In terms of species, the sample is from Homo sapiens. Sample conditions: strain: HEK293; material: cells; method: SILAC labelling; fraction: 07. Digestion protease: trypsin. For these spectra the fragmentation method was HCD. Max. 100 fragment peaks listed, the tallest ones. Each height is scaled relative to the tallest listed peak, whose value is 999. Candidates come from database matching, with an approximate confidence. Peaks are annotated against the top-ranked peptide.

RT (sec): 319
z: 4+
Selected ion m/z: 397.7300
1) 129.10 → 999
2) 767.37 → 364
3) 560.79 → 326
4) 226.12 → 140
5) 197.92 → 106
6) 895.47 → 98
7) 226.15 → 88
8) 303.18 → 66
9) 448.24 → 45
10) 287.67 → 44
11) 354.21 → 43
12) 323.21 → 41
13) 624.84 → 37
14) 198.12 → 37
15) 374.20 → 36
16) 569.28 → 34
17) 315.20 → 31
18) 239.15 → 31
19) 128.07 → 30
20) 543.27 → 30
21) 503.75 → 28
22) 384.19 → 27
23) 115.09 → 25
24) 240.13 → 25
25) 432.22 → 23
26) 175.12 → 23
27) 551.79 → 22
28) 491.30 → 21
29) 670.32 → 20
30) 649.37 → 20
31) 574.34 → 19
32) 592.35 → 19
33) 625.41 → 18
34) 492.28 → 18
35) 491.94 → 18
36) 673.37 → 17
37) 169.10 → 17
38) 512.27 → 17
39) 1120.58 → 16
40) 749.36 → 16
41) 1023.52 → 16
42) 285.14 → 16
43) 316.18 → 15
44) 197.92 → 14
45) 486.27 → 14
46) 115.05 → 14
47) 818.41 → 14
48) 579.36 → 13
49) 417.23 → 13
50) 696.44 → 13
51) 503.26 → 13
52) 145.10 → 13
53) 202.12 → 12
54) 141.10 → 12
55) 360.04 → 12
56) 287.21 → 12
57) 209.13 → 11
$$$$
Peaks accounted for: y1 175.12; y4²⁺ 285.14; y2 303.18; KPQ internal 354.21; y9³⁺ 374.20; y6²⁺ 384.19; y3 432.22; y7²⁺ 448.24; y12³⁺ 491.94; y12³⁺+i 492.28; y8-H2O²⁺ 503.26; y8-NH3²⁺ 503.75; y8²⁺ 512.27; y9-H2O²⁺ 551.79; y9²⁺ 560.79; y4 569.28; PKPQK internal 579.36; y10²⁺ 624.84; y5 670.32; y11²⁺ 673.37; y6-H2O 749.36; y6 767.37; y7 895.47; y8 1023.52; y9 1120.58
Putative peptide: IKPKPQKPTHEQR picked at isotope +1
Probability correct: 90%
Calculated monoisotopic mass: 1585.9053 Da
Bonds covered: 12 of 12
Protein match: Insulin receptor substrate 4 (IRS4, O14654)
Protein's organism: Homo sapiens
Neutral mass: 1586.891 Da (M+1 peak)
Order not fixed by the main ion series: none